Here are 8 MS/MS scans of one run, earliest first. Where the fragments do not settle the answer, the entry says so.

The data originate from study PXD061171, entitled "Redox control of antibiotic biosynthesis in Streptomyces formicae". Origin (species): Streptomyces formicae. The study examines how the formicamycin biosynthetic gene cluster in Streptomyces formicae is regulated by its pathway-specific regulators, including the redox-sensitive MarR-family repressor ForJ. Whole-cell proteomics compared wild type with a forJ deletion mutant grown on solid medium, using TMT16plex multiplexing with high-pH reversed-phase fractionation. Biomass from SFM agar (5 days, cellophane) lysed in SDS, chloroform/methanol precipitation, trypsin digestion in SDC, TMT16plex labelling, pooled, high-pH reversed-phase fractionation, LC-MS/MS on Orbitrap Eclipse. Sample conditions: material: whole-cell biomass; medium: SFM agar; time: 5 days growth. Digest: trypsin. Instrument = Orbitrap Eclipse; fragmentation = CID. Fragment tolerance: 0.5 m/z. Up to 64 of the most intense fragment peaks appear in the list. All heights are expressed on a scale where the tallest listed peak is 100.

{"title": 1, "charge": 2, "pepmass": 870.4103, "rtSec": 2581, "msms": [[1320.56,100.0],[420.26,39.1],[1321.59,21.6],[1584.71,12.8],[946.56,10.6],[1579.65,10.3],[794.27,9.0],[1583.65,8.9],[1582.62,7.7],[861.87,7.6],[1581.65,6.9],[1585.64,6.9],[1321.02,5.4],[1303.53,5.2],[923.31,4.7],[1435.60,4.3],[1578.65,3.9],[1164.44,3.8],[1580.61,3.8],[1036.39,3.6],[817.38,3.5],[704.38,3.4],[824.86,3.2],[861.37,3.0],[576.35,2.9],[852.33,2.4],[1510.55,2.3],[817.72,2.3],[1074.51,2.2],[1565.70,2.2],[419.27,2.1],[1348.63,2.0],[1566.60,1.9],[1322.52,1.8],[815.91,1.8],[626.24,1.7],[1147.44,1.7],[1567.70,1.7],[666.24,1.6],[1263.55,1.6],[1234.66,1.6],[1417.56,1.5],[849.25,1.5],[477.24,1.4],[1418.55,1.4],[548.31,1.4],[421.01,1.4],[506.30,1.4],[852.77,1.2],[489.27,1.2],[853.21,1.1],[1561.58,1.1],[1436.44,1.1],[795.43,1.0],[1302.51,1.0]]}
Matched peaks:
b1 420.26
b2 477.24
a3 548.31
b3 576.35
y5 666.24
b4 704.38
y6 794.27
y6 isotope 795.43
b5 817.38
precursor-H2O^2 861.37
y7 923.31
b6 946.56
y8 1036.39
b7 1074.51
y9 1164.44
y11-NH3 1303.53
y11 1320.56
b9 1348.63
b11 1565.70
b11 isotope 1566.60
Proposed sequence: (+304.21)-N(+0.98)GVQIEQC(+57.02)NGC(+57.02)R, probability 98%
Calculated monoisotopic mass: 1738.8051 Da; Bond coverage: 9 of 11; Protein's organism: Streptomyces formicae

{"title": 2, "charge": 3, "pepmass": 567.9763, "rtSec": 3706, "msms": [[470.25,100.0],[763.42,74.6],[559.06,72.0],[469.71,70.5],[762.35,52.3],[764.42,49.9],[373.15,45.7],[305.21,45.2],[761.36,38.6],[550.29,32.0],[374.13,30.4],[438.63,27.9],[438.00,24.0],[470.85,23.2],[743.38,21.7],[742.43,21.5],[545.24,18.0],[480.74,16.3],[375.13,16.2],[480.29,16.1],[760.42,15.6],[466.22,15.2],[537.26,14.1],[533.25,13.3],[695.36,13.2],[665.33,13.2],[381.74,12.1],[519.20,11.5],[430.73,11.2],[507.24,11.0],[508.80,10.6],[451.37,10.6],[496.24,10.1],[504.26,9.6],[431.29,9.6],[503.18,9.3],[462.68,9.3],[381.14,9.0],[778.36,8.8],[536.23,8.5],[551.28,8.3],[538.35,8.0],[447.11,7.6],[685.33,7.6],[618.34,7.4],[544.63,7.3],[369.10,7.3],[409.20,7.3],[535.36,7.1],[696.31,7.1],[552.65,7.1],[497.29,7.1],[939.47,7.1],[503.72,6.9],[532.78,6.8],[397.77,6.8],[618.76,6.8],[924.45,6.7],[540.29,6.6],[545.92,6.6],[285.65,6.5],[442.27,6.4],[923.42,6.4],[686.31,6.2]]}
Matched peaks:
y6^2 285.65
y10^2 470.25
b7^2 508.80
b2 533.25
y7 685.33
y8 742.43
b4 763.42
Proposed sequence: (+304.21)-DLTEPVGDPGAGLR at M+1, probability 65%

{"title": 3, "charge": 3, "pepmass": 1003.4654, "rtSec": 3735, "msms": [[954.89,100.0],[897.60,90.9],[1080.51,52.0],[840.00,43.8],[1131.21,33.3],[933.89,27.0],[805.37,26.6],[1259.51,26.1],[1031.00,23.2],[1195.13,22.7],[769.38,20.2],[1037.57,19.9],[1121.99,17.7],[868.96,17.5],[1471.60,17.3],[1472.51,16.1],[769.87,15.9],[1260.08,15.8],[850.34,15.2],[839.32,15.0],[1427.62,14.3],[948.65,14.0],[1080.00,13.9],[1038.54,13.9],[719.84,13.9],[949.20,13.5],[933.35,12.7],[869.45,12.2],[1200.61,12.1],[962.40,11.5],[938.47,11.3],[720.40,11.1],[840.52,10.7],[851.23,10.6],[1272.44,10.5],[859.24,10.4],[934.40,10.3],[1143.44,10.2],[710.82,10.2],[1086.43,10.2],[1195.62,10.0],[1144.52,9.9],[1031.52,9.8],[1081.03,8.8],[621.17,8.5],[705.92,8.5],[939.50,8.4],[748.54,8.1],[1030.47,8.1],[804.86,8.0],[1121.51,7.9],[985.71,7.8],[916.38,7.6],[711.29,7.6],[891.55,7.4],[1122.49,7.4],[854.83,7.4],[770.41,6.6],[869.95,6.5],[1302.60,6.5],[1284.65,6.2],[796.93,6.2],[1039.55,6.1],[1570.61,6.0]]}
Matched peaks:
y6 621.17
b10^2 719.84
b11^2 769.38
b12^2 805.37
b5 839.32
b20^3 840.00
y8 850.34
y8 isotope 851.23
y16^2 854.83
b13^2 868.96
b22^3 897.60
b23^3 916.38
b14^2 933.89
b6 938.47
b6 isotope 939.50
y9 949.20
b24^3 954.89
b15^2 962.40
b16^2 1031.00
b7 1037.57
b7 isotope 1038.54
b17^2 1080.51
y10 1086.43
b18-H2O^2 1121.51
y11 1143.44
b8 1200.61
b20^2 1259.51
y23^2 1260.08
y12 1272.44
b9-NH3 1284.65
y14 1471.60
y14 isotope 1472.51
y15 1570.61
Proposed sequence: (+304.21)-QGAYDVVYTHVAQEGHVTQEGN(+0.98)GDE, probability 40%; (+304.21)-QGAYDVVYTHVAQEGHVTQ(+0.98)EGNGDE, probability 10%
The doubt is over which residue is modified.

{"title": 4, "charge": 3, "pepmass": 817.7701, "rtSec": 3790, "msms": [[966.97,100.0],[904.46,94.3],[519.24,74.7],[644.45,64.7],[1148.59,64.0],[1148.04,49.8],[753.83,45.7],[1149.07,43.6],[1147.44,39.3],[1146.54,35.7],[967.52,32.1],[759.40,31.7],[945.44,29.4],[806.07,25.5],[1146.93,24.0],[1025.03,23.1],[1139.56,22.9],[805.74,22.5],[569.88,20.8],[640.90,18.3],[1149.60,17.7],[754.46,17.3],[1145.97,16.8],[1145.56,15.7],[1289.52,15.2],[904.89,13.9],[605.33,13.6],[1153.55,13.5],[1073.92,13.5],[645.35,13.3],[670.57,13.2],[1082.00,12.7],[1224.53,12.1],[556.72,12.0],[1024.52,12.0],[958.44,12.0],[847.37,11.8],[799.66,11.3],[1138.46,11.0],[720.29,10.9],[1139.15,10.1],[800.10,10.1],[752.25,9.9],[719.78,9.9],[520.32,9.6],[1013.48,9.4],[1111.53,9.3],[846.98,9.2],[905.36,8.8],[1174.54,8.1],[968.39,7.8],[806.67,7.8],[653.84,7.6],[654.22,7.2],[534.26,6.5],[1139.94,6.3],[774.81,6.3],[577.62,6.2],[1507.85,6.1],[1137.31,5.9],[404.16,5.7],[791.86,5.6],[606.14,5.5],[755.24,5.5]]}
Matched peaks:
b1 404.16
b2 519.24
b2 isotope 520.32
y6 644.45
y6 isotope 645.35
y9^2 653.84
y11^2 753.83
y7 759.40
b10^2 847.37
b11^2 904.46
b6 945.44
y15^2 966.97
y16^2 1024.52
b15^2 1082.00
b16^2 1139.56
b8 1145.56
Proposed sequence: (+304.21)-VDPLTDAEK(+304.21)N(+0.98)DGALNNR, probability 98%
Calculated monoisotopic mass: 2450.2898 Da; Bond coverage: 8 of 16; Protein's organism: Streptomyces formicae

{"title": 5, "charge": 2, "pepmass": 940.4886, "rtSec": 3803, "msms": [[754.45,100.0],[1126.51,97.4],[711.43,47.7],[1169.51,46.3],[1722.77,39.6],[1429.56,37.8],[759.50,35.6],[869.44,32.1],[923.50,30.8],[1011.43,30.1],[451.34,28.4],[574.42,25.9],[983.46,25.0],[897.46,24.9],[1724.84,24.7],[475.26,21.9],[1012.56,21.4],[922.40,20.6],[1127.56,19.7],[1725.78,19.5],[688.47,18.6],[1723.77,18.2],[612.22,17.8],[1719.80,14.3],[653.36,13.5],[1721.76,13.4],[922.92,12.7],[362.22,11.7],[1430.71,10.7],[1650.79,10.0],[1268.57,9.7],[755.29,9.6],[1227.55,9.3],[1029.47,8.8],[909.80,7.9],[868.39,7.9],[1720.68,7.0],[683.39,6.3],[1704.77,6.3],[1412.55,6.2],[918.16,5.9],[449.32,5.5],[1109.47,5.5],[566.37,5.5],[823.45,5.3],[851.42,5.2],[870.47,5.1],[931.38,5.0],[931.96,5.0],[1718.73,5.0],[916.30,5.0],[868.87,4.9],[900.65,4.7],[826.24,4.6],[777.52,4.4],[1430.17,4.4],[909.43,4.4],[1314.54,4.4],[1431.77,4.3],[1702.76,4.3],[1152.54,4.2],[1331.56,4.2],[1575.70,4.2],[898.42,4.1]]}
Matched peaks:
b1 362.22
b2 449.32
y1 451.34
y2 566.37
b3 612.22
y3 653.36
a4 683.39
b4 711.43
y4 754.45
y4 isotope 755.29
y5-H2O 851.42
y5 869.44
y5 isotope 870.47
b5 897.46
b5 isotope 898.42
precursor-H2O^2 931.38
y6 983.46
b6 1011.43
b6 isotope 1012.56
b7-NH3 1109.47
b7 1126.51
b7 isotope 1127.56
y7-NH3 1152.54
y7 1169.51
b8 1227.55
y8 1268.57
b9 1314.54
b10-NH3 1412.55
b10 1429.56
Proposed sequence: (+304.21)-GSYVWNN(+0.98)TSDK(+304.21), probability 95%
Calculated monoisotopic mass: 1878.9609 Da; Bond coverage: 10 of 10; Protein's organism: Streptomyces formicae

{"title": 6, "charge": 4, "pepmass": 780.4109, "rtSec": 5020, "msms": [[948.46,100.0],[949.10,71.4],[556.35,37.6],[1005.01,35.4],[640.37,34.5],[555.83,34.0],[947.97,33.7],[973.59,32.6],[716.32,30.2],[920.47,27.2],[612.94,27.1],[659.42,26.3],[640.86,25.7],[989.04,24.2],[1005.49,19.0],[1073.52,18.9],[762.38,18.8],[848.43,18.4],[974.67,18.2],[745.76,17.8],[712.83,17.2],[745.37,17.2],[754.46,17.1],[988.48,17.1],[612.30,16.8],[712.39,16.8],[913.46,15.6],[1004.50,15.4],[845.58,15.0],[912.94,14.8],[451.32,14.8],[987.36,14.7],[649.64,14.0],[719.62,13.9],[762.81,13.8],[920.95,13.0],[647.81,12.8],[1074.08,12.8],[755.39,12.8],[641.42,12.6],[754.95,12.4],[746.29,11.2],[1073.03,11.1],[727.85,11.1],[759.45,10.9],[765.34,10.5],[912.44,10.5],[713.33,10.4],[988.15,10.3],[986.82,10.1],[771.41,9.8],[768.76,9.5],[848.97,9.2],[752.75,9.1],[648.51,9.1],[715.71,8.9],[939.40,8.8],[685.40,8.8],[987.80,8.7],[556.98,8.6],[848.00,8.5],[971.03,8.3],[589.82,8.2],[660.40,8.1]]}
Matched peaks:
b6^2 555.83
y8^2 640.37
b3 659.42
b3 isotope 660.40
y10^2 754.95
b4 845.58
y11^2 848.00
y12^2 912.44
y13^2 947.97
b5 973.59
b5 isotope 974.67
y14^2 1004.50
y15^2 1073.03
Proposed sequence: (+304.21)-QLLWQHIAEWNDTPETDK(+304.21)ER at M+1, probability 55%; (+304.21)-QLLWQHIAEWN(+0.98)DTPETDK(+304.21)ER, probability 20%; (+304.21)-QLLWQ(+0.98)HIAEWNDTPETDK(+304.21)ER, probability 5%
Protein's organism: Streptomyces formicae

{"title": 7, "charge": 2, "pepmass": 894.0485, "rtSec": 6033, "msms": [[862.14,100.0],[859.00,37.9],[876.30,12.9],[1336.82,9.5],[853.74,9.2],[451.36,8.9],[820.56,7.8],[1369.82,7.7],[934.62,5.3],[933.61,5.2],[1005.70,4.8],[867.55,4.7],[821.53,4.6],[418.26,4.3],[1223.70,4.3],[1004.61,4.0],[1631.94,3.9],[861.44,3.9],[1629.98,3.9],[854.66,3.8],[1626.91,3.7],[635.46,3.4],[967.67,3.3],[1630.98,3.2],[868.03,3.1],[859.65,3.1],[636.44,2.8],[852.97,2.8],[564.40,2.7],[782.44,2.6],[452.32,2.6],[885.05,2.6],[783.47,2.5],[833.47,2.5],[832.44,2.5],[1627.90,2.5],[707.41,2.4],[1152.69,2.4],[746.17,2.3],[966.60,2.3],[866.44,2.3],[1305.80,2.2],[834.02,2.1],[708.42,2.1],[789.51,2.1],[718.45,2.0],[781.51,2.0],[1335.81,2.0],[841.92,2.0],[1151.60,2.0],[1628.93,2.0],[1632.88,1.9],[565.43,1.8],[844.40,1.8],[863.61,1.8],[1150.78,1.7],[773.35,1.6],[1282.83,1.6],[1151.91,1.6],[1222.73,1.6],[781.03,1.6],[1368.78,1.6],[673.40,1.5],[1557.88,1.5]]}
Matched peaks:
b1 418.26
y1 451.36
y1 isotope 452.32
y2 564.40
y3 635.46
b3 636.44
b4 707.41
y4 782.44
b5 820.56
b5 isotope 821.53
y5 853.74
y5 isotope 854.66
b6 933.61
y6 966.60
b7 1004.61
b9 1222.73
b10 1335.81
Proposed sequence: (+304.21)-ISMALLAM(+15.99)AIK(+304.21) at M+1, probability 90%
Calculated monoisotopic mass: 1785.0753 Da; Bond coverage: 9 of 10

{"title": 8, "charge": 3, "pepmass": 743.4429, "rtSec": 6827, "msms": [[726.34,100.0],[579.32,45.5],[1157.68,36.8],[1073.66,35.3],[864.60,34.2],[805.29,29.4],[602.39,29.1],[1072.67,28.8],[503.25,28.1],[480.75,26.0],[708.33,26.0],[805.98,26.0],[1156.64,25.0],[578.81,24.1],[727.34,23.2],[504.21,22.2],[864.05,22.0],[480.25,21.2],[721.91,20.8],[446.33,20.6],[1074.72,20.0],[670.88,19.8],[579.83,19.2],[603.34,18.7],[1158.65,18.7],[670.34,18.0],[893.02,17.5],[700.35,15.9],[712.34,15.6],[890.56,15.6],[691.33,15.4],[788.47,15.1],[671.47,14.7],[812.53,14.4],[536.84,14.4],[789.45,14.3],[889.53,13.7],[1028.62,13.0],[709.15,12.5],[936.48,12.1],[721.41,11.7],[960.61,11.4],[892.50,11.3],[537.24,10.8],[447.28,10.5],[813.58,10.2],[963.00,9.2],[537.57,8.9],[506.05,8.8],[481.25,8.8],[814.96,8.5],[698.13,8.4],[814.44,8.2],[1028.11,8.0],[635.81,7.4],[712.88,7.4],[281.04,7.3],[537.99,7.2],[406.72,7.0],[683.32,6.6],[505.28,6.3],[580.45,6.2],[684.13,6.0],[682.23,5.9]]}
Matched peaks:
b5^2 406.72
y4 446.33
y5 503.25
y11^2 579.32
y6 or b3 602.39
y12^2 635.81
b10^2 670.88
b11^2 721.41
y7 788.47
b5 812.53
y8 889.53
b14^2 892.50
b7 1072.67
y11 1156.64
Proposed sequence: (+304.21)-PTVPLFLPAVTWVGSALR, probability 90%
Calculated monoisotopic mass: 2227.3054 Da; Bond coverage: 7 of 17; Protein's organism: Streptomyces formicae